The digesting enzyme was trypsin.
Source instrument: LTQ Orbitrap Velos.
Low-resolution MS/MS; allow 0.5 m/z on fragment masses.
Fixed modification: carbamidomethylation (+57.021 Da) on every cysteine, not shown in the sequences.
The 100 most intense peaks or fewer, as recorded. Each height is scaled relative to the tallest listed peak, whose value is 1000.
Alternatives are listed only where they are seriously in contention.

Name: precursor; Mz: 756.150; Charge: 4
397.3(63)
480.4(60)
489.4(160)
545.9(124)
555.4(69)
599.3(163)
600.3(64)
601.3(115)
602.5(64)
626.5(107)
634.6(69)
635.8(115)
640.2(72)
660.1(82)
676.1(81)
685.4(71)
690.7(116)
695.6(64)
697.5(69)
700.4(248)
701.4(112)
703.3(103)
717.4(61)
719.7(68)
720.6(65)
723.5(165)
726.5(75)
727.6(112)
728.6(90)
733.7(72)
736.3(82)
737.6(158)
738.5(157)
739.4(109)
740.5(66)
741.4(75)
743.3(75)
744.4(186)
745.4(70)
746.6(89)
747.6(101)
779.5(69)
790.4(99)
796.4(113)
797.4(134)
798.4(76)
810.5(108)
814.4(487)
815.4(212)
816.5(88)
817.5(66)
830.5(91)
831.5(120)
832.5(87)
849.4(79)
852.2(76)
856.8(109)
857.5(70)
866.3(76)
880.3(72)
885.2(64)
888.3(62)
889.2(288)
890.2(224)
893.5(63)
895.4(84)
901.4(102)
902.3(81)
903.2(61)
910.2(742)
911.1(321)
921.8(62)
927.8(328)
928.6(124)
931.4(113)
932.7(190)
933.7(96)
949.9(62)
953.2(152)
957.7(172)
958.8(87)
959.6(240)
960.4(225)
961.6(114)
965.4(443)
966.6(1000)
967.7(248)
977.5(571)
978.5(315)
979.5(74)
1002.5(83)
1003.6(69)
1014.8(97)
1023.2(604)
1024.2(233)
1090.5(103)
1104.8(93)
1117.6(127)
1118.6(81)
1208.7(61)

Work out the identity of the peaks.
397.3: y3 | 545.9: y9^2 | 555.4: b5 | 599.3: y5 | 600.3: y5 isotope | 626.5: b6 | 700.4: y6 | 701.4: y6 isotope | 796.4: y7-H2O | 797.4: y7-NH3 | 798.4: y7-NH3 isotope | 814.4: y7 | 815.4: y7 isotope | 830.5: b8 | 889.2: y15^2 | 910.2: b17^2 | 927.8: y25^3 | 931.4: b9 | 953.2: y16^2 | 965.4: y26^3 | 966.6: b18^2 | 977.5: y8 | 978.5: y8 isotope | 1002.5: b10 | 1023.2: b19^2 | 1090.5: y9 | 1104.8: b20^2 | 1117.6: b11 | 1118.6: b11 isotope

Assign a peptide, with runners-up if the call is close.
KLLAEAGFTADKPLTFDLLYNTSDLHK (very high, 99%)

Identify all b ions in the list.
b5, b6, b8, b9, b10, b11, b17, b18, b19 and b20.

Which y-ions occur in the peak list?
y3, y5, y6, y7, y8, y9, y15, y16, y25 and y26.

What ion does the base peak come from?
The signal at m/z 966.6 is annotated b18^2: the first 18 residues (KLLAEAGFTADKPLTFDL), charge 2+.

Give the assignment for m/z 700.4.
The ion y6 gives the peak at m/z 700.4; it corresponds to the last 6 residues (TSDLHK), charge 1+.